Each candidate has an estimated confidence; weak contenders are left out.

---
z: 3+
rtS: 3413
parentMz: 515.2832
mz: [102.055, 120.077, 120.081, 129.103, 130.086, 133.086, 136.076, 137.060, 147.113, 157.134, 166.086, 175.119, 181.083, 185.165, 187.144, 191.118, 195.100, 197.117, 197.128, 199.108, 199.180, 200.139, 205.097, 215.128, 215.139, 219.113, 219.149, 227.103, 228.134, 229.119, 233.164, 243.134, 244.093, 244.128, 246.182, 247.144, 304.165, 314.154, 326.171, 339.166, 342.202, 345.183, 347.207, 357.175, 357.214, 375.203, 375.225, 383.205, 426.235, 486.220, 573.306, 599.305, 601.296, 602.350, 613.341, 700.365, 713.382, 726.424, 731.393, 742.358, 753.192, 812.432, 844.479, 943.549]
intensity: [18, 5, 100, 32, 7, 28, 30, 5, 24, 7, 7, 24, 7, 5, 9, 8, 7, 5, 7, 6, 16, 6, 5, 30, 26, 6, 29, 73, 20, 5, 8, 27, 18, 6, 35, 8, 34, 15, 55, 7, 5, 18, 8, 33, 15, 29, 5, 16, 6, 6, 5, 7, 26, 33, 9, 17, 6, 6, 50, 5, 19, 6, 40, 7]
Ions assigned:
| m/z | ion |
|---|---|
| 147.113 | y1+ +K |
| 246.182 | y2+ +V |
| 375.225 | y3+ +E |
| 602.350 | y5+ +NL |
| 731.393 | y6+ +E |
| 844.479 | y7+ +L |
| 943.549 | y8+ +V |
| 247.144 | b2+ +VF |
| 304.165 | b3+ +G |
| 375.203 | b4+ +A |
| 601.296 | b6+ +PE |
| 700.365 | b7+ +V |
| 129.103 | y1-H2O+ |
| 130.086 | y1-NH3+ |
| 357.214 | y3-H2O+ |
| 713.382 | y6-H2O+ |
| 219.149 | a2+ |
| 347.207 | a4+ |
| 573.306 | a6+ |
| 199.108 | int. PE-CO |
| 200.139 | int. NL-CO |
| 205.097 | int. FG |
| 215.139 | int. LE-CO |
| 227.103 | int. PE |
| 228.134 | int. NL |
| 229.119 | int. EV |
| 243.134 | int. LE |
| 244.093 | int. EN |
| 326.171 | int. PEV |
| 339.166 | int. LEN-H2O |
| 342.202 | int. EVL |
| 357.175 | int. LEN |
| 486.220 | int. ENLE |
| 102.055 | imm(E) |
| 120.081 | imm(F) |
Best hit: VFGAPEVLENLEVK
Confidence: 99%
Molecular formula: C71H114N16O22; Theoretical neutral mass: 1542.8294 Da; Share of listed intensity explained: 71%; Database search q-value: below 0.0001; Protein: Nuclear pore membrane glycoprotein 210 (NUP210, Q8TEM1); Measured neutral mass: 1542.828 Da

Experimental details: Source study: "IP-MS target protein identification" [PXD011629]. Protein digestion was performed with trypsin. The fragments were produced by HCD.